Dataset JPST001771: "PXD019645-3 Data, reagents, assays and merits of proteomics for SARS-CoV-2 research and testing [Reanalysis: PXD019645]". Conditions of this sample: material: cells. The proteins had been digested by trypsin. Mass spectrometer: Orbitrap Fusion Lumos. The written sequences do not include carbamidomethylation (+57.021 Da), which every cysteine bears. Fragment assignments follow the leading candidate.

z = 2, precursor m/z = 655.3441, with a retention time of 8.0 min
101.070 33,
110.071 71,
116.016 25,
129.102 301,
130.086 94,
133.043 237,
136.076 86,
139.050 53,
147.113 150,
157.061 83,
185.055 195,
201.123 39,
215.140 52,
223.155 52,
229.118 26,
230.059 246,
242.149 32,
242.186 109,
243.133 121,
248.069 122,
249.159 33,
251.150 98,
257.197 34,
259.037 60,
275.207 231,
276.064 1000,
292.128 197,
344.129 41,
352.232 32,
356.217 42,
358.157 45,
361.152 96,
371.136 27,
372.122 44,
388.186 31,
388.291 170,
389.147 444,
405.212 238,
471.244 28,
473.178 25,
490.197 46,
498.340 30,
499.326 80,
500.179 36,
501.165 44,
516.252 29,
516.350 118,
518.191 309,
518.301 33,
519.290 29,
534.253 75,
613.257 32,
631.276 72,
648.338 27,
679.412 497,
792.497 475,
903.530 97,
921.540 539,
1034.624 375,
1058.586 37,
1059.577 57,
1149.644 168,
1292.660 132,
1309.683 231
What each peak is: 147.113 -> y1 +K, 275.207 -> y2 +K, 388.291 -> y3 +L, 516.350 -> y4 +Q, 679.412 -> y5 +Y, 792.497 -> y6 +I, 921.540 -> y7 +E, 1034.624 -> y8 +L, 1149.644 -> y9 +D, 276.064 -> b2 +CD, 389.147 -> b3 +L, 518.191 -> b4 +E, 631.276 -> b5 +I, 129.102 -> y1-18, 130.086 -> y1-17, 257.197 -> y2-18, 498.340 -> y4-18, 499.326 -> y4-17, 903.530 -> y7-18, 371.136 -> b3-18, 500.179 -> b4-18, 133.043 -> a1, 248.069 -> a2, 361.152 -> a3, 490.197 -> a4, 1309.683 -> precursor, 201.123 -> int. DL-28, 215.140 -> int. LE-28, 229.118 -> int. DL, 242.149 -> int. QL, 242.186 -> int. LK, 243.133 -> int. LE, 292.128 -> int. YQ, 356.217 -> int. LEI, 405.212 -> int. IYQ, 471.244 -> int. DLEI, 534.253 -> int. EIYQ, 101.070 -> Q immonium, 136.076 -> Y immonium
Sequences that fit:
1) CDLEIYQLKK | 99%
Elemental formula: C58H96N14O18S
Precursor mass error: -0.9 ppm
Intensity explained: 82%
Backbone bonds with an ion: 9 of 9
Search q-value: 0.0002
Order taken from the database: none